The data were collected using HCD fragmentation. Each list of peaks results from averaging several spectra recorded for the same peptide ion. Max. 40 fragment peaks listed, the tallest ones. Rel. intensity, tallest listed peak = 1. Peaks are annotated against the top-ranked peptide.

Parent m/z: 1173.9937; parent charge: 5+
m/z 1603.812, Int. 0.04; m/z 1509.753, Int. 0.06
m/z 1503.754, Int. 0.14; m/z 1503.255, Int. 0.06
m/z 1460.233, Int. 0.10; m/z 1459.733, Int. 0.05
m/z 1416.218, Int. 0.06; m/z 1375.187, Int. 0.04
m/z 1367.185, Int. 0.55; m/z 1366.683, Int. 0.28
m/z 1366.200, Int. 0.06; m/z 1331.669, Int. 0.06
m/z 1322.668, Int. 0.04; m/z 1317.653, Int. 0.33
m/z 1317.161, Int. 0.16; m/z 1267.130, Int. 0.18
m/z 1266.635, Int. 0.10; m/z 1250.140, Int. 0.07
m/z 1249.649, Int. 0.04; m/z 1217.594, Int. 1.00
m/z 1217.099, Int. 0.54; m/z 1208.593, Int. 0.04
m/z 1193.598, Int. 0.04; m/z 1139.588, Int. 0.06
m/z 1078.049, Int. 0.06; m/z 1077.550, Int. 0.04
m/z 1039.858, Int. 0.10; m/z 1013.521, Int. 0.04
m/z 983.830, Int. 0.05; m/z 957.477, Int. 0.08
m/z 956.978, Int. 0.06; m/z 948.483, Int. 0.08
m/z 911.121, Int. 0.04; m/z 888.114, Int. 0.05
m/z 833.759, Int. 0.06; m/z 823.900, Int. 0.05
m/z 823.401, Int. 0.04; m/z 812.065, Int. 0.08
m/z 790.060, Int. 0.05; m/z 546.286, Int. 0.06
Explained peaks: y(5) at 546.29, b(16)^2+ at 823.40, b(16)^2+ M+1 at 823.90, b(19)^2+ at 956.98, b(19)^2+ M+1 at 957.48, b(20)^2+ at 1013.52, b(21)^2+ at 1077.55, b(21)^2+ M+1 at 1078.05, y(22)^2+ at 1217.10, y(22)^2+ M+1 at 1217.59, y(23)^2+ at 1266.64, y(23)^2+ M+1 at 1267.13, y(24)^2+ at 1317.16, y(24)^2+ M+1 at 1317.65, y(25)^2+ at 1366.68, y(25)^2+ M+1 at 1367.19, y(26)^2+ at 1416.22, y(27)^2+ at 1459.73, y(27)^2+ M+1 at 1460.23, y(28)^2+ at 1503.26, y(28)^2+ M+1 at 1503.75, b(30)-NH3^2+ at 1509.75
Putative peptide: TVSWNSGALTSGVHTFPAVLQSSGLYSLSSVVTVPSSSLGTQTYIC(cam)NVNHKPSNTK
Match confidence: tentative, 60%